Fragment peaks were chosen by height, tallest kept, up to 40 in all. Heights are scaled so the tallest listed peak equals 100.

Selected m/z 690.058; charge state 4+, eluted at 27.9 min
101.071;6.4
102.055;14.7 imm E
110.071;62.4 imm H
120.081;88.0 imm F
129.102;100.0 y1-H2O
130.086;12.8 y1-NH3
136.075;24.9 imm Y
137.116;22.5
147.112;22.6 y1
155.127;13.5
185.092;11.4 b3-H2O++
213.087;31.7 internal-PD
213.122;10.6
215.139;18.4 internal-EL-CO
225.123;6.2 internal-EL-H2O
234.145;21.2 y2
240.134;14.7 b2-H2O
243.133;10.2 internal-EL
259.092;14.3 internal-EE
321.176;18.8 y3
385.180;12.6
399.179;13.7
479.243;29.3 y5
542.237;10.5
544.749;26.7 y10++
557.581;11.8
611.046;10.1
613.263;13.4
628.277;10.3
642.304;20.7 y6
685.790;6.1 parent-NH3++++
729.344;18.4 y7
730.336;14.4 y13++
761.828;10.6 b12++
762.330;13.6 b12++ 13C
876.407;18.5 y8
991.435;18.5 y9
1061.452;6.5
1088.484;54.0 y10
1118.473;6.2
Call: KEELEEDHKC[+57.0215]SHFPDFSYSASSK
ID confidence: confident
Formula: C119H173N31O43S; Monoisotopic mass: 2756.2024 Da; Matched intensity: 83%; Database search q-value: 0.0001; Source protein: HMG box transcription factor BBX (BBX, Q8WY36); Protein positions: 394-416; Protein's organism: Homo sapiens

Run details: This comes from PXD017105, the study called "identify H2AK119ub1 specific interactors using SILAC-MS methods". The sample comes from Homo sapiens. Recorded for this sample: strain: HEK293T; material: nuclear extract pull-down; extract: mononucleosome pull-down, in-gel digest; bait: H2AK119ub1 mononucleosome and unmodified H2A mononucleosome mixed. The protease here was trypsin. Fragmentation: HCD; instrument: Q Exactive.